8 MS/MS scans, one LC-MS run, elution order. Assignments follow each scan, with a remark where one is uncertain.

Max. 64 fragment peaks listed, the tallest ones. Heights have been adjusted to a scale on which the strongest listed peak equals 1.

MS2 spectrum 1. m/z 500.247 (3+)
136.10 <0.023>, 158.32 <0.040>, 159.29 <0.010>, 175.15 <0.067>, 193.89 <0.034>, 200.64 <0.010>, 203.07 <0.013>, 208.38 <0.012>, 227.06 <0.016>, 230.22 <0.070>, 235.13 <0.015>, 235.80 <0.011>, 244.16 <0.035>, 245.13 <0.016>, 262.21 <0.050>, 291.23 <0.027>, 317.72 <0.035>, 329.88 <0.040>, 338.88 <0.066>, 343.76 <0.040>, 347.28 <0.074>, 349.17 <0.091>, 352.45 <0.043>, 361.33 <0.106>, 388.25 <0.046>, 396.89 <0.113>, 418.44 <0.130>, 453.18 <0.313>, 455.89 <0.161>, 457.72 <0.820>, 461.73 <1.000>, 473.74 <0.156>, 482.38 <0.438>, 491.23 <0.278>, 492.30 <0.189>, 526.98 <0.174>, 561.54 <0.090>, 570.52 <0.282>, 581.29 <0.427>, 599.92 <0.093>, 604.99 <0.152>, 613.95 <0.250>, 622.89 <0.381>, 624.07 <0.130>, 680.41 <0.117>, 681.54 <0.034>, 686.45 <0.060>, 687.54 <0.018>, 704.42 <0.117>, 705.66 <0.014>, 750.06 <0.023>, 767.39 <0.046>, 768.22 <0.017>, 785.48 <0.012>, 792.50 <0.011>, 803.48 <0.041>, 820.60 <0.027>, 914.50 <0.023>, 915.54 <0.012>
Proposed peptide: (+229.16)-RTFSVYS(+79.97)SSR
Reliability: fairly high
Also possible: (+229.16)-RTFSVYSS(+79.97)SR (very low)
Localization is not certain.
Taxon: Homo sapiens
Residues the ladder does not order: T2-F3, Y6-S7
Assigned peaks (top candidate):
| m/z | ion |
|---|---|
| 175.15 | y1 |
| 262.21 | y2 |
| 349.17 | y3 |
| 193.89 | b1 2+ |
| 317.72 | b3 2+ |
| 361.33 | b4 2+ |
| 820.60 | b5 |
| 581.29 | y5-H3PO4 |
| 291.23 | y5-H3PO4 2+ |
| 680.41 | y6-H3PO4 |
| 767.39 | y7-H3PO4 |
| 914.50 | y8-H3PO4 |
| 457.72 | y8-H3PO4 2+ |
| 704.42 | b4-NH3 |
| 803.48 | b5-NH3 |
| 526.98 | b7-H3PO4 2+ |
| 570.52 | b8-H3PO4 2+ |
| 613.95 | b9-H3PO4 2+ |
| 136.10 | immonium Y |
| 681.54 | y6-H3PO4 13C |
| 768.22 | y7-H3PO4 13C |
| 915.54 | y8-H3PO4 13C |

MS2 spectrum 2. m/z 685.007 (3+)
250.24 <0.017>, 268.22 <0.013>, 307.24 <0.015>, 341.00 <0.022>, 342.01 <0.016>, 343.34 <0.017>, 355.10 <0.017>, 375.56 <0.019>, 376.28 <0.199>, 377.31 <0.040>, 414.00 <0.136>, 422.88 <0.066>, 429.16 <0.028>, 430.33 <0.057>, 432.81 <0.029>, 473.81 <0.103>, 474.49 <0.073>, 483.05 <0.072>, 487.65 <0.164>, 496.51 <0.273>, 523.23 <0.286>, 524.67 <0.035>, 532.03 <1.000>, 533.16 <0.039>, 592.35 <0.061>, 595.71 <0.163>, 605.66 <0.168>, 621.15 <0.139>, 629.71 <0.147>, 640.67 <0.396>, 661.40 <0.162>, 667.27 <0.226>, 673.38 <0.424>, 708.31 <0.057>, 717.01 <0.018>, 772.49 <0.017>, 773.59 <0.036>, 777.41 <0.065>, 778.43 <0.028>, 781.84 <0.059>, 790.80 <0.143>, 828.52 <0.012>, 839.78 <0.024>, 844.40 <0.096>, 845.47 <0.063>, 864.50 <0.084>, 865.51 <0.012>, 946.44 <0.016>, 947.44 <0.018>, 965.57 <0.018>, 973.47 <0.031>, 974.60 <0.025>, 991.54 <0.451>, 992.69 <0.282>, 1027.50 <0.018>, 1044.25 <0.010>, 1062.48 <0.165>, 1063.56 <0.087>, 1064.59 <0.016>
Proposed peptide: (+229.16)-LQSAGSAM(+15.99)PTSS(+79.97)SFK(+229.16)
Reliability: low
Also possible: (+229.16)-LQSAGSAM(+15.99)PTSSS(+79.97)FK(+229.16) (very low)
Localization is not certain.
Taxon: Homo sapiens
Assigned peaks (top candidate):
| m/z | ion |
|---|---|
| 376.28 | y1 |
| 523.23 | y2 |
| 777.41 | y4 |
| 864.50 | y5 |
| 432.81 | y5 2+ |
| 1062.48 | y7 |
| 532.03 | y7 2+ |
| 605.66 | y8 2+ |
| 640.67 | y9 2+ |
| 773.59 | b6 |
| 844.40 | b7 |
| 422.88 | b7 2+ |
| 991.54 | b8 |
| 496.51 | b8 2+ |
| 595.71 | b10 2+ |
| 414.00 | b7-H2O 2+ |
| 973.47 | b8-H2O |
| 673.38 | b12-H3PO4 2+ |
| 790.80 | b14-H3PO4 2+ |
| 377.31 | y1 13C |
| 778.43 | y4 13C |
| 845.47 | b7 13C |
| 865.51 | y5 13C |
| 992.69 | b8 13C |
| 1063.56 | y7 13C |

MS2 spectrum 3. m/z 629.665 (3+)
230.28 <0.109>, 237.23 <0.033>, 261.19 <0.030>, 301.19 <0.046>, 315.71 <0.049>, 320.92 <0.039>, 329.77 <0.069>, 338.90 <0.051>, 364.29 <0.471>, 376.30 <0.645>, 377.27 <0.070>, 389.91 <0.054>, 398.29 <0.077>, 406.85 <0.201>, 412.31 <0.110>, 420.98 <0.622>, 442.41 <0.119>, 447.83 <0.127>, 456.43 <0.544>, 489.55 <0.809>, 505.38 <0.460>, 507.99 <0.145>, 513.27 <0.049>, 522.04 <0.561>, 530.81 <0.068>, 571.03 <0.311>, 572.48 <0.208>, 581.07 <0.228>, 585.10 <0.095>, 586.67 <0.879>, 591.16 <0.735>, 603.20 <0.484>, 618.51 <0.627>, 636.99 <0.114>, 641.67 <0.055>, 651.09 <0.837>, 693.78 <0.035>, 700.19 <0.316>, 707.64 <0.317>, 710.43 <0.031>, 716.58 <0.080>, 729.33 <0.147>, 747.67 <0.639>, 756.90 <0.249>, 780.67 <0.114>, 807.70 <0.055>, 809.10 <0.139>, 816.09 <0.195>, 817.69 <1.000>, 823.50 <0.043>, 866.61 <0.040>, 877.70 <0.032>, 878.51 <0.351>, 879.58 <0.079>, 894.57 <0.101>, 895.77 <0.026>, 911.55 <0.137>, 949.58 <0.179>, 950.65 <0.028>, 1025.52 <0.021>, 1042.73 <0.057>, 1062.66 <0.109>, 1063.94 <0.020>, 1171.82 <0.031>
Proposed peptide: (+229.16)-SRQGS(+79.97)LAMEELK(+229.16)
Reliability: fairly high
Taxon: Homo sapiens
Residues the ladder does not order: S1-R2, Q3-G4
Assigned peaks:
| m/z | ion |
|---|---|
| 376.30 | y1 |
| 489.55 | y2 |
| 618.51 | y3 |
| 878.51 | y5 |
| 949.58 | y6 |
| 1062.66 | y7 |
| 237.23 | b2 2+ |
| 329.77 | b4 2+ |
| 505.38 | b7 2+ |
| 571.03 | b8 2+ |
| 700.19 | b10 2+ |
| 364.29 | b5-H3PO4 2+ |
| 420.98 | b6-H3PO4 2+ |
| 911.55 | b7-H3PO4 |
| 456.43 | b7-H3PO4 2+ |
| 1042.73 | b8-H3PO4 |
| 522.04 | b8-H3PO4 2+ |
| 1171.82 | b9-H3PO4 |
| 586.67 | b9-H3PO4 2+ |
| 651.09 | b10-H3PO4 2+ |
| 707.64 | b11-H3PO4 2+ |
| 747.67 | y4 or b11-H2O 2+ |
| 377.27 | y1 13C |
| 879.58 | y5 13C |
| 950.65 | y6 13C |

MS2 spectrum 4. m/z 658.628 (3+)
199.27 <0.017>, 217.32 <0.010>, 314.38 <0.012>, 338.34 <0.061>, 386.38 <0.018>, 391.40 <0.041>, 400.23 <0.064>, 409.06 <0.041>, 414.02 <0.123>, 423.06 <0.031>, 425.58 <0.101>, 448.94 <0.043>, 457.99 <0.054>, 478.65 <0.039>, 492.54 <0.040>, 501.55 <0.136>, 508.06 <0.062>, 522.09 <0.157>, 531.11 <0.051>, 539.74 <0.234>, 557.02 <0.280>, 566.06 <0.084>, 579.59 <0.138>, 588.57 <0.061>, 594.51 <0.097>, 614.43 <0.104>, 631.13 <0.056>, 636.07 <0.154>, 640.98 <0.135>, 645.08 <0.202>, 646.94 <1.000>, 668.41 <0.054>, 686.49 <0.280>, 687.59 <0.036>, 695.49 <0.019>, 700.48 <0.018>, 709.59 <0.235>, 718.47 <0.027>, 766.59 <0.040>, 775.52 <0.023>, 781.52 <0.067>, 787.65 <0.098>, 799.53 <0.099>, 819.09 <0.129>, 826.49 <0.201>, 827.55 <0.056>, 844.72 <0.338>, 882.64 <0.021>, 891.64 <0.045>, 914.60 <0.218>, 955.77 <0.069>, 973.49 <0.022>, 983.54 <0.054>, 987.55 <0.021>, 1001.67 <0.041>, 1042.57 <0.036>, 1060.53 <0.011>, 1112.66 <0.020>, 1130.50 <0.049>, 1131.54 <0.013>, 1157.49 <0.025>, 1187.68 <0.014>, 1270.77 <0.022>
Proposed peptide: (+229.16)-TSS(+79.97)TLDSEGTFNSYR
Reliability: low
Also possible: (+229.16)-TS(+79.97)STLDSEGTFNSYR (low); (+229.16)-T(+79.97)SSTLDSEGTFNSYR (very low)
Localization is not certain.
Taxon: Homo sapiens
Assigned peaks (top candidate):
| m/z | ion |
|---|---|
| 338.34 | y2 |
| 425.58 | y3 |
| 539.74 | y4 |
| 787.65 | y6 |
| 844.72 | y7 |
| 423.06 | y7 2+ |
| 531.11 | y9 2+ |
| 799.53 | b5 |
| 914.60 | b6 |
| 1001.67 | b7 |
| 501.55 | b7 2+ |
| 1130.50 | b8 |
| 566.06 | b8 2+ |
| 1187.68 | b9 |
| 594.51 | b9 2+ |
| 718.47 | b11 2+ |
| 775.52 | b12 2+ |
| 819.09 | b13 2+ |
| 414.02 | y7-H2O 2+ |
| 522.09 | y9-H2O 2+ |
| 579.59 | y10-H2O 2+ |
| 781.52 | b5-H2O |
| 492.54 | b7-H2O 2+ |
| 557.02 | b8-H2O 2+ |
| 709.59 | b11-H2O 2+ |
| 766.59 | b12-H2O 2+ |
| 891.64 | b14-H2O 2+ |
| 636.07 | b10-H2O 2+ or y11-H2O 2+ |
| 645.08 | y11 2+ or b10 2+ |
| 686.49 | y5 or b4 |
| 1131.54 | b8 13C |

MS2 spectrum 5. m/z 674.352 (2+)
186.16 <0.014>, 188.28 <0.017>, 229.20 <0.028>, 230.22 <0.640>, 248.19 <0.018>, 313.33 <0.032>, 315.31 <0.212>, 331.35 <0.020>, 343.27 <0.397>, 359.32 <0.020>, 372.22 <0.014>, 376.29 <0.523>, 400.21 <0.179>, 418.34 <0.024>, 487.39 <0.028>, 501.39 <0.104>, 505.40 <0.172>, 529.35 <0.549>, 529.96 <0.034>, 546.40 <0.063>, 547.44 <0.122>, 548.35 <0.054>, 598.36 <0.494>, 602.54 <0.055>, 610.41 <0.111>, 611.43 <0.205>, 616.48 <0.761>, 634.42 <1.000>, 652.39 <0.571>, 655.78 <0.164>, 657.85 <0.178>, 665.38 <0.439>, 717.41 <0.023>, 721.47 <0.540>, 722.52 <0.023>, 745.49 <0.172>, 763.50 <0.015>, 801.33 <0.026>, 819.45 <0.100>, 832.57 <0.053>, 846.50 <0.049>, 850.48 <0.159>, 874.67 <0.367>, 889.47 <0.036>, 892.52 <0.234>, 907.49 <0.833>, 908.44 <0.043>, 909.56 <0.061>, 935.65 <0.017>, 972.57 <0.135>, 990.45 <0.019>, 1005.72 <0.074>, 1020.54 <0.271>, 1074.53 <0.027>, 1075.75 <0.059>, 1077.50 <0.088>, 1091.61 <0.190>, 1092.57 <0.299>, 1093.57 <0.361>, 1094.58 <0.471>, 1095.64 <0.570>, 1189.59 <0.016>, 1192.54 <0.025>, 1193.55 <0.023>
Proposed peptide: (+229.16)-LGES(+79.97)FEK(+229.16)
Reliability: high
Residues the ladder does not order: none
Assigned peaks:
| m/z | ion |
|---|---|
| 376.29 | y1 |
| 505.40 | y2 |
| 652.39 | y3 |
| 819.45 | y4 |
| 343.27 | b1 |
| 400.21 | b2 |
| 529.35 | b3 |
| 972.57 | b6 |
| 487.39 | y2-H2O |
| 634.42 | y3-H2O |
| 721.47 | y4-H3PO4 |
| 801.33 | y4-H2O |
| 850.48 | y5-H3PO4 |
| 907.49 | y6-H3PO4 |
| 598.36 | b4-H3PO4 |
| 745.49 | b5-H3PO4 |
| 315.31 | a1 |
| 501.39 | a3 |
| 665.38 | precursor-H2O 2+ |
| 722.52 | y4-H3PO4 13C |
| 908.44 | y6-H3PO4 13C |

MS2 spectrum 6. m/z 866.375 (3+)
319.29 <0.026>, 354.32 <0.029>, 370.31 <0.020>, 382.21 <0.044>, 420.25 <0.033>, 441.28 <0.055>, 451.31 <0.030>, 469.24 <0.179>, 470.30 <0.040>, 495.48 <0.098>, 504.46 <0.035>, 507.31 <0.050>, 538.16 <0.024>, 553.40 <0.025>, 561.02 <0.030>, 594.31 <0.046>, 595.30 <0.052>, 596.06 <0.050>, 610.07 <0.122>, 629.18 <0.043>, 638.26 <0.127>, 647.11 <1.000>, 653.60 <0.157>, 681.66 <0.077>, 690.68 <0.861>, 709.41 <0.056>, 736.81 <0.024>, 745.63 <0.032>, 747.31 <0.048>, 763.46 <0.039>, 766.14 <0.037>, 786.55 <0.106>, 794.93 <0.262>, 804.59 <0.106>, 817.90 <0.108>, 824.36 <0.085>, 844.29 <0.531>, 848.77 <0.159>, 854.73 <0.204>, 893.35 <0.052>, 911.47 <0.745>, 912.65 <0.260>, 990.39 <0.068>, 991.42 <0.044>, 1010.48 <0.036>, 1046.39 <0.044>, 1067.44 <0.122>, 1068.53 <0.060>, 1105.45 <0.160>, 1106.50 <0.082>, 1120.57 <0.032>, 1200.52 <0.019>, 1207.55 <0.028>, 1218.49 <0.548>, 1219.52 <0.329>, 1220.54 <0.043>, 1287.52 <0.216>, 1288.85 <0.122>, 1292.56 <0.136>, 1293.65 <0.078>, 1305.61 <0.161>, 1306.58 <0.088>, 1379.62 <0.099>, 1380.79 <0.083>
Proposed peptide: (+229.16)-DTTS(+79.97)FEDISPQGVSDDSSTGSR
Reliability: low
Also possible: (+229.16)-DTT(+79.97)SFEDISPQGVSDDSSTGSR (very low); (+229.16)-DT(+79.97)TSFEDISPQGVSDDSSTGSR (very low)
Localization is not certain.
Taxon: Homo sapiens
Assigned peaks (top candidate):
| m/z | ion |
|---|---|
| 319.29 | y3 |
| 420.25 | y4 |
| 507.31 | y5 |
| 594.31 | y6 |
| 709.41 | y7 |
| 824.36 | y8 |
| 911.47 | y9 |
| 1010.48 | y10 |
| 1067.44 | y11 |
| 1292.56 | y13 |
| 647.11 | y13 2+ |
| 1379.62 | y14 |
| 690.68 | y14 2+ |
| 804.59 | y16 2+ |
| 990.39 | b6 |
| 1105.45 | b7 |
| 1218.49 | b8 |
| 610.07 | b8 2+ |
| 1305.61 | b9 |
| 844.29 | b13 2+ |
| 893.35 | y9-H2O |
| 763.46 | b5-H3PO4 |
| 1120.57 | b8-H3PO4 |
| 1200.52 | b8-H2O |
| 1207.55 | b9-H3PO4 |
| 1287.52 | b9-H2O |
| 638.26 | y13-NH3 2+ or y13-H2O 2+ |
| 912.65 | y9 13C |
| 991.42 | b6 13C |
| 1068.53 | y11 13C |
| 1106.50 | b7 13C |
| 1219.52 | b8 13C |
| 1293.65 | y13 13C |
| 1306.58 | b9 13C |
| 1380.79 | y14 13C |

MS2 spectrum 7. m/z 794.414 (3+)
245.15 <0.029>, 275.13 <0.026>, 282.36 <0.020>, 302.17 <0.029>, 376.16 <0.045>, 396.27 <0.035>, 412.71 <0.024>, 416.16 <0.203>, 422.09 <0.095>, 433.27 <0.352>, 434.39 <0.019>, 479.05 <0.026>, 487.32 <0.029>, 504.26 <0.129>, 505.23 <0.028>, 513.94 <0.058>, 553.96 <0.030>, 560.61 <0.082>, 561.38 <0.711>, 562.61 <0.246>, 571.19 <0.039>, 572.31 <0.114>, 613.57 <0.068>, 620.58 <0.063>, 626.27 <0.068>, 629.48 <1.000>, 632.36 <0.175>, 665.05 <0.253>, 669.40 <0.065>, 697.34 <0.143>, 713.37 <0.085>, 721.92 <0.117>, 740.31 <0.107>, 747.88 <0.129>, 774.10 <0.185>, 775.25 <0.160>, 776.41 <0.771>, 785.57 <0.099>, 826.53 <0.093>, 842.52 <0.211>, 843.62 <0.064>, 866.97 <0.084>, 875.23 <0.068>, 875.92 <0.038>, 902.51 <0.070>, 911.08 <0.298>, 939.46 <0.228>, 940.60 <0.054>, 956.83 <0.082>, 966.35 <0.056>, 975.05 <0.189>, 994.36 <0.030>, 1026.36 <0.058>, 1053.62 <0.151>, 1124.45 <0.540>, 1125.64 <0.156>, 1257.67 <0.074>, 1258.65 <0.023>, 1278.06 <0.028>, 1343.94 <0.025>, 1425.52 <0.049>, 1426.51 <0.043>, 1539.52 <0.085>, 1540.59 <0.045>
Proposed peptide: (+229.16)-SQS(+79.97)VDINAPGFNPLAGAGK(+229.16)
Reliability: medium
Also possible: (+229.16)-S(+79.97)QSVDINAPGFNPLAGAGK(+229.16) (very low)
Localization is not certain.
Taxon: Homo sapiens
Assigned peaks (top candidate):
| m/z | ion |
|---|---|
| 376.16 | y1 |
| 433.27 | y2 |
| 504.26 | y3 |
| 561.38 | y4 |
| 632.36 | y5 |
| 842.52 | y7 |
| 422.09 | y7 2+ |
| 1257.67 | y11 |
| 629.48 | y11 2+ |
| 665.05 | y12 2+ |
| 721.92 | y13 2+ |
| 1124.45 | b8 |
| 1425.52 | b11 |
| 713.37 | b11 2+ |
| 911.08 | b15 2+ |
| 975.05 | b17 2+ |
| 416.16 | y2-NH3 |
| 487.32 | y3-NH3 |
| 826.53 | b14-H3PO4 2+ |
| 572.31 | y10-NH3 2+ or y10-H2O 2+ |
| 939.46 | b6 or b16 2+ |
| 434.39 | y2 13C |
| 505.23 | y3 13C |
| 843.62 | y7 13C |
| 1125.64 | b8 13C |
| 1258.65 | y11 13C |
| 1426.51 | b11 13C |

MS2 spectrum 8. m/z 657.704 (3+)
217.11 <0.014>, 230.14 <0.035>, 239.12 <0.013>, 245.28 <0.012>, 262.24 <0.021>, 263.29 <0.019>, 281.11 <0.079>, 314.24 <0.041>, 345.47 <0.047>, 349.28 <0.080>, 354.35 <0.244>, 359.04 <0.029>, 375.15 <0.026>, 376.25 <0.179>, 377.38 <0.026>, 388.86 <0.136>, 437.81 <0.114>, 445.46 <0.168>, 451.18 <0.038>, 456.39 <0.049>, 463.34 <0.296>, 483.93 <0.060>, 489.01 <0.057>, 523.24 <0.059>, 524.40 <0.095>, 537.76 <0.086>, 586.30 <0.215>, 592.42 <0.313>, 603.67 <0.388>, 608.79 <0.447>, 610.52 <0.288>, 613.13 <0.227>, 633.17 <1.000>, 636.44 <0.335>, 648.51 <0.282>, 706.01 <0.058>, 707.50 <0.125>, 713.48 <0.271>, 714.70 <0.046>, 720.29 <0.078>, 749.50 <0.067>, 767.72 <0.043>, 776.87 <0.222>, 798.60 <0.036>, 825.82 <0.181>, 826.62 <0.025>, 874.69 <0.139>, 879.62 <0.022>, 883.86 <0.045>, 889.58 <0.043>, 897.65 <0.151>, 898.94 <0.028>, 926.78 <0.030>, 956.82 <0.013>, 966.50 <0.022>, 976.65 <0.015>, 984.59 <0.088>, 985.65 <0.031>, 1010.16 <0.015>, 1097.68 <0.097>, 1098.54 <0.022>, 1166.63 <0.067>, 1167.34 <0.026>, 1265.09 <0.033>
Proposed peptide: (+229.16)-LLLGSPSSLS(+79.97)PFSK(+229.16)
Reliability: high
Taxon: Homo sapiens
Residues the ladder does not order: L1-L2, L3-S5, P6-S7
Assigned peaks:
| m/z | ion |
|---|---|
| 376.25 | y1 |
| 463.34 | y2 |
| 610.52 | y3 |
| 707.50 | y4 |
| 354.35 | y4 2+ |
| 437.81 | y5 2+ |
| 537.76 | y7 2+ |
| 456.39 | b2 |
| 713.48 | b5 |
| 897.65 | b7 |
| 984.59 | b8 |
| 1097.68 | b9 |
| 633.17 | b10 2+ |
| 798.60 | b13 2+ |
| 592.42 | y3-H2O |
| 388.86 | y5-H3PO4 2+ |
| 889.58 | y6-H3PO4 |
| 976.65 | y7-H3PO4 |
| 489.01 | y7-H3PO4 2+ |
| 879.62 | b7-H2O |
| 483.93 | b8-H2O 2+ |
| 1166.63 | b10-H3PO4 |
| 706.01 | b12-H3PO4 2+ |
| 445.46 | y6-H3PO4 2+ or y2-H2O |
| 377.38 | y1 13C |
| 985.65 | b8 13C |
| 1098.54 | b9 13C |

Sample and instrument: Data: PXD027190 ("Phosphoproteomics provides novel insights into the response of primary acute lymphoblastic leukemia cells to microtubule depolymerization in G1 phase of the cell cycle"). The sample is from Homo sapiens. Sample conditions: strain: ALL-5 primary acute lymphoblastic leukemia cells; material: cells (G1 phase, elutriated); health: acute lymphoblastic leukemia; medium: Iscove's Modified Dulbecco's Medium with supplements; extract: phosphopeptide enriched (TiO2 and Fe-NTA). The proteins underwent trypsin digestion. Instrument used: Orbitrap Fusion Lumos. Low-resolution MS/MS; allow 0.5 m/z on fragment masses.